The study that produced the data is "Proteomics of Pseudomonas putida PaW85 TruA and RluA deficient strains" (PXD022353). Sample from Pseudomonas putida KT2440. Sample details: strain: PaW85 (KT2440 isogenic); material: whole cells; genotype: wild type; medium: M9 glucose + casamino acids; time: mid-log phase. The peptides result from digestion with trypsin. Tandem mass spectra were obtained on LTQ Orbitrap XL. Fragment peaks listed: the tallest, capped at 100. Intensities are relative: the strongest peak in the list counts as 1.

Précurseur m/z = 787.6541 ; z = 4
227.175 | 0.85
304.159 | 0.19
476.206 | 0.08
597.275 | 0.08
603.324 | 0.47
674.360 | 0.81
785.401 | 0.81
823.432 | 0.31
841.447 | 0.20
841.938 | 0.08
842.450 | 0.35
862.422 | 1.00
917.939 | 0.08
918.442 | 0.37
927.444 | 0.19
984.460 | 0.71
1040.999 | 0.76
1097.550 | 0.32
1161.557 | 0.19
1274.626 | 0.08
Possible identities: {"LLLSAPDMLLLDEPTNHLDADSVAWLER": "90%"}
Calculated monoisotopic mass: 3146.5958 Da | Intensity explained: 80% | Source protein: Energy-dependent translational throttle protein EttA (ettA, Q88Q24) | Measured neutral mass: 3146.587 Da | Order not shown by the fragments: L3-M8, D12-E13, P14-H17, D19-V23, W25-L26, E27-R28
Peak assignments:
| m/z | ion |
|---|---|
| 227.175 | b2 |
| 304.159 | y2 |
| 603.324 | y4 |
| 674.360 | y5 |
| 823.432 | b8-H2O |
| 841.447 | b8 |
| 842.450 | y7-H2O |
| 862.422 | y15++ |
| 917.939 | y16-H2O++ |
| 984.460 | y17++ |
| 1040.999 | y18++ |
| 1097.550 | y19++ |
| 1161.557 | y10 |
| 1274.626 | y11 |